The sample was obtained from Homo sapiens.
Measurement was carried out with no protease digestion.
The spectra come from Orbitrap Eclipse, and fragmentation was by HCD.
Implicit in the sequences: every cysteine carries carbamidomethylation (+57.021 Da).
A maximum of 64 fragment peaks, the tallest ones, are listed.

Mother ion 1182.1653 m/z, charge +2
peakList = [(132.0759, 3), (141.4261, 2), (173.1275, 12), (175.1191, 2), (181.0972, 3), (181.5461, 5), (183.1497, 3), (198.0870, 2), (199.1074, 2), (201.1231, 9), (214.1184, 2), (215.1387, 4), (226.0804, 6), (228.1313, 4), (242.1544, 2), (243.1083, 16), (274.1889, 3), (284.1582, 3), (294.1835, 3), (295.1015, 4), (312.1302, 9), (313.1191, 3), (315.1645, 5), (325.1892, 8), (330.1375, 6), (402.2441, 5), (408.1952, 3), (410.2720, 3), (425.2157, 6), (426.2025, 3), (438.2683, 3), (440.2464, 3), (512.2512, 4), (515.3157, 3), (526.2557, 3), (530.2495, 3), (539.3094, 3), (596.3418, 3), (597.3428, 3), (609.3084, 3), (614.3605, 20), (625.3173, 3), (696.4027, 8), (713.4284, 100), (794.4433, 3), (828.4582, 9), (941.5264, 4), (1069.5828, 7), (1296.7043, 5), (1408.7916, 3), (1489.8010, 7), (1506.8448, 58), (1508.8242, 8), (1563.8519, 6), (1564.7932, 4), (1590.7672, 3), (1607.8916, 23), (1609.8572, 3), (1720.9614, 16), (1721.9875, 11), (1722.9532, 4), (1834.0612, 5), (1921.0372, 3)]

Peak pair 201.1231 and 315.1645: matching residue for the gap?
The peaks are 114.0414 apart, matching asparagine (N) with residue mass 114.0429.

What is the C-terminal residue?
Residue: valine (V).

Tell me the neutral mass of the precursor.
2362.316 Da [(m/z − 1.00728) × 2].

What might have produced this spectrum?
TVNQSLLTPLNLQIDPTIQRV
Confidence in the match: 99%

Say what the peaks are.
a2 at 173.1275 | int(TP-H2O) at 181.0972 | int(TP) at 199.1074 | b2 at 201.1231 | int(VN) at 214.1184 | int(LT) at 215.1387 | int(LN) at 228.1313 | int(NQ) at 243.1083 | y2 at 274.1889 | b3 at 315.1645 | int(NQS) at 330.1375 | y3 at 402.2441 | b4-H2O at 425.2157 | b4-NH3 at 426.2025 | int(PLNL) at 438.2683 | int(PTIQ) at 440.2464 | b5-H2O at 512.2512 | y4 at 515.3157 | b5 at 530.2495 | int(PTIQR) at 596.3418 | b6-H2O at 625.3173 | y6-NH3 at 696.4027 | y6 at 713.4284 | y7 at 828.4582 | y8 at 941.5264 | y9 at 1069.5828 | y11 at 1296.7043 | y13-NH3 at 1489.8010 | y13 at 1506.8448 | y14 at 1607.8916 | y15 at 1720.9614 | y16 at 1834.0612

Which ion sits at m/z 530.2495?
That's b5 at m/z 530.2495, in other words the first 5 residues (TVNQS), charge 1+.

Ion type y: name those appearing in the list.
y2, y3, y4, y6, y7, y8, y9, y11, y13, y14, y15 and y16.